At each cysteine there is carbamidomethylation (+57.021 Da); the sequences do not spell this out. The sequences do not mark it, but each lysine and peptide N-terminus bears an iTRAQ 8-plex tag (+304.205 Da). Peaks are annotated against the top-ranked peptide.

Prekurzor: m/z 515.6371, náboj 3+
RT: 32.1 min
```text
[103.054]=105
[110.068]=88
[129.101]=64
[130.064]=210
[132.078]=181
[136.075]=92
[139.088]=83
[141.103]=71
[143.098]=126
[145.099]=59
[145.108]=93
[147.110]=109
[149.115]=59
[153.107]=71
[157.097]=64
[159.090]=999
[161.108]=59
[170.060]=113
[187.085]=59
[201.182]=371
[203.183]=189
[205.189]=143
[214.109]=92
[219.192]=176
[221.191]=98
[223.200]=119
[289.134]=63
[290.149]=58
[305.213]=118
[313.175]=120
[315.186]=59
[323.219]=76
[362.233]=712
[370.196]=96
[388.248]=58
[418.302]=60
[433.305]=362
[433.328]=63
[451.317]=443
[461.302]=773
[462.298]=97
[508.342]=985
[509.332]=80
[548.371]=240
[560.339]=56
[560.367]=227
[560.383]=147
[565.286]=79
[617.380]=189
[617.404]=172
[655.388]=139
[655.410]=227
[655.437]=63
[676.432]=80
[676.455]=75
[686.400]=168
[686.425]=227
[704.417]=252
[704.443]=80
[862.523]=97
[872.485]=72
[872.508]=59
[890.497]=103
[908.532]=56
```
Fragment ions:
ion	m/z
internal VG-CO	129.101
internal VG	157.097
immonium W	159.090
cleaved tag	305.213
b1	362.233
a2	433.305
y1	451.317
b2	461.302
y2	508.342
b3	560.367
b4	617.404
y3	655.410
a5	676.432
b5-H2O	686.425
b5	704.417
b6-H2O	872.485
b6	890.497
Call: GVVGSWFGK
Est. probability: 99%
Precursor error: -5.0 ppm
Matched intensity: 54%
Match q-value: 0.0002
Neutral mass: 1543.889 Da

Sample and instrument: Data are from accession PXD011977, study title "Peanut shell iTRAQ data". Origin (species): Arachis hypogaea. Recorded for this sample: run type: fraction series; material: shell; extract: high-pH reversed-phase peptide fraction; itraq channels: mixed treatment conditions. Digestion of the proteins employed trypsin. Measured on TripleTOF 5600.